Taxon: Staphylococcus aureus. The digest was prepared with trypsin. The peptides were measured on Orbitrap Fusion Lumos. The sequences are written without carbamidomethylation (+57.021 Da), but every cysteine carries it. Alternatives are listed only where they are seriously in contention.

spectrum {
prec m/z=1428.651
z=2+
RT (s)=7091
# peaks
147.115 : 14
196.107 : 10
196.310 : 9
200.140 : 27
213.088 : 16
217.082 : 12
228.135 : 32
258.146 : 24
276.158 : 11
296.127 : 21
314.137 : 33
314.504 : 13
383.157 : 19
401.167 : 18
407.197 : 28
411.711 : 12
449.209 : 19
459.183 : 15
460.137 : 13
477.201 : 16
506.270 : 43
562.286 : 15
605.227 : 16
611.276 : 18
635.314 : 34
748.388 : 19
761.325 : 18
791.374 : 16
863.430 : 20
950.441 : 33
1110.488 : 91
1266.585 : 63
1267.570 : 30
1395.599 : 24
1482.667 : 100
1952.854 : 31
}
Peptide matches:
#1 NISPDTYIENNLSEGVCSDLEVMEK - confident
Modifications: only the fixed ones
Elemental formula: C119H190N30O47S2
Monoisotopic mass: 2855.2841 Da
Bonds covered: 15 of 24
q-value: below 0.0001
Protein match: Alpha/beta fold hydrolase (GO814_02980, U5NYY0)
Protein positions: 145-169
Precursor neutral mass: 2855.287 Da
Residues the ladder does not order: N1-I2, S3-Y7, E9-L12, G15-V16
Assignments: 1482.667 (y13) | 1110.488 (y9) | 1266.585 (y11) | 506.270 (y4) | 635.314 (y5) | 950.441 (y8) | 314.137 (int PDT) | 228.135 (b2) | 1952.854 (y17) | 407.197 (y3) | 200.140 (a2) | 258.146 (y2-H2O) | 1395.599 (y12) | 296.127 (int PDT-H2O) | 863.430 (y7) | 748.388 (y6) | 401.167 (int SPDT) | 611.276 (b6-NH3) | 791.374 (b7) | 477.201 (int PDTY) | 213.088 (int PD) | 147.115 (y1) | 217.082 (int DT) | 276.158 (y2)